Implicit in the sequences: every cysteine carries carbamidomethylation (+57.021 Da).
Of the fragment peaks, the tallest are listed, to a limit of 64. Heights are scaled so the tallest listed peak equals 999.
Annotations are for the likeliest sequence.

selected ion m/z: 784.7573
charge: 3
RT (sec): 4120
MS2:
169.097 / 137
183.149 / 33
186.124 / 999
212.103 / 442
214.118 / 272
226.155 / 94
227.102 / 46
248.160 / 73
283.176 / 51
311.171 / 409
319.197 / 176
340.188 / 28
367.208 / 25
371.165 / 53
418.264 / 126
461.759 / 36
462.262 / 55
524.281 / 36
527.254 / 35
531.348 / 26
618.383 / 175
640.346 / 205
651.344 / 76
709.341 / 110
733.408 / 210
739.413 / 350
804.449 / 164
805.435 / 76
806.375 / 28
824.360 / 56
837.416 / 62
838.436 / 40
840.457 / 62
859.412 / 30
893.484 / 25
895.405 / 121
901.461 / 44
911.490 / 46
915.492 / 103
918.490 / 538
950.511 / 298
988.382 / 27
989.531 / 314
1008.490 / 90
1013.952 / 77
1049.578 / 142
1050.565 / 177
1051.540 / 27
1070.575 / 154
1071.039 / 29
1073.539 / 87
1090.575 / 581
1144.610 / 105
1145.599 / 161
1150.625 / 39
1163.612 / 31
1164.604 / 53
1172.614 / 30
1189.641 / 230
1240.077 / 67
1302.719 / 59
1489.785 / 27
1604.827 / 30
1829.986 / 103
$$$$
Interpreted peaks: 186.124 -> a2, 1090.575 -> y11, 918.490 -> y9, 212.103 -> internal-PN, 311.171 -> b3, 739.413 -> internal-PKDWLV, 989.531 -> y10, 214.118 -> b2, 1189.641 -> y12, 733.408 -> y7, 640.346 -> internal-PKDWL, 319.197 -> y3, 618.383 -> y6, 804.449 -> y8, 1145.599 -> b10-H2O, 418.264 -> y4, 226.155 -> internal-PK, 1073.539 -> y11-NH3, 651.344 -> internal-PNVPKD, 248.160 -> y2, 1302.719 -> y13, 283.176 -> a3, 901.461 -> y9-NH3, 524.281 -> b5, 1163.612 -> b10, 1172.614 -> y12-NH3, 531.348 -> y5, 367.208 -> y7^2+
Top hit: NVPNVPKDWLVTANADSLVATK
Match probability: 99%
Close rivals: none
Error: +0.7 ppm | Measured neutral mass: 2351.250 Da

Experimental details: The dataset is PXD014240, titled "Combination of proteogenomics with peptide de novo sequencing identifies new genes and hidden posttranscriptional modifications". This one is from Sordaria macrospora. Sample details: strain: R19027 (wild type); genotype: wild type; genome: PRJNA391581; material: mycelium; time: 7 days; medium: BMM liquid medium; method: trypsin digestion, pH 8. The peptides come from proteins digested with trypsin.